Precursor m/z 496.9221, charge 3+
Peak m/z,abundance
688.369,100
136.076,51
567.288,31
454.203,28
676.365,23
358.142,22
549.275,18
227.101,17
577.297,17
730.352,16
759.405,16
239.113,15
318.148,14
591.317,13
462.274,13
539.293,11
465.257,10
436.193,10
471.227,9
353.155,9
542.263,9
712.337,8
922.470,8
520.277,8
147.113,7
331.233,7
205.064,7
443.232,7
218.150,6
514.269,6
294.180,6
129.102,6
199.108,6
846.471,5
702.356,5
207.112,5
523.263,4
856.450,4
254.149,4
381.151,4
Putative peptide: THNTLYAPEMLAK (prob. 99%)
Molecular formula: C66H105N17O20S
Mass error: +0.1 ppm
Matched intensity: 78%
Bonds covered: 11 of 12
Observed mass: 1487.744 Da
What each peak is:
688.37 y6+
136.08 imm(Y)
567.29 b5+
454.20 b4+
358.14 internal-PEM
549.28 b5-H2O+
227.10 internal-PE
730.35 b6+
759.41 y7+
239.11 b2+
591.32 y5+
462.27 y4+
539.29 a5+
436.19 b4-H2O+
471.23 internal-PEML
353.16 b3+
542.26 internal-PEMLA
712.34 b6-H2O+
922.47 y8+
147.11 y1+
331.23 y3+
218.15 y2+
129.10 y1-H2O+
199.11 internal-PE-CO
702.36 a6+

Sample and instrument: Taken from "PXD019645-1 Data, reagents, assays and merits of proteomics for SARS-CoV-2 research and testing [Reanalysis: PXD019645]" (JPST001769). Protease for the digest: trypsin. Spectra from Orbitrap Fusion Lumos.